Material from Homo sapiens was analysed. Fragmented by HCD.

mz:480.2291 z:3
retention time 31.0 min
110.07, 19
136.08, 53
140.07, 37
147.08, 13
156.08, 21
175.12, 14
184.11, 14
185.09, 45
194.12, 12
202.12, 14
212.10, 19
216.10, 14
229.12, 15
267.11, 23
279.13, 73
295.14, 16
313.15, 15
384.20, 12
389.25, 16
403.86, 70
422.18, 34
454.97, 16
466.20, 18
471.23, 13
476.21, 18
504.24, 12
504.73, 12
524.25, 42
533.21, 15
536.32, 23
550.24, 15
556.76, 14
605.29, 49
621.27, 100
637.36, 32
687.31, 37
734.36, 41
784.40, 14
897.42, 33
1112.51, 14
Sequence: QTPSQYLAQHEH, probability 0.99
Elemental formula: C62H91N19O21
Fragment ions:
156.08 y1 +H
422.18 y3 +HE
550.24 y4 +Q
621.27 y5 +A
734.36 y6 +L
897.42 y7 +Y
1112.51 y9 +SQ
556.76 y9++
605.29 y10++ +P
403.86 y10+++
267.11 y2-H2O
533.21 y4-NH3
504.24 y8-H2O++
504.73 y8-NH3++
212.10 b2-H2O
524.25 b5-H2O
687.31 b6-H2O
202.12 a2
185.09 internal PS
216.10 internal SQ
295.14 internal PSQ-H2O
313.15 internal PSQ
466.20 internal AQHE
476.21 internal PSQY
110.07 H immonium
136.08 Y immonium
Looks chimeric with: SSM(ox)TFLTR/2 at m/z 479.74, with y1 175.12, y3 389.25, y4 536.32, y5 637.36, y6 784.40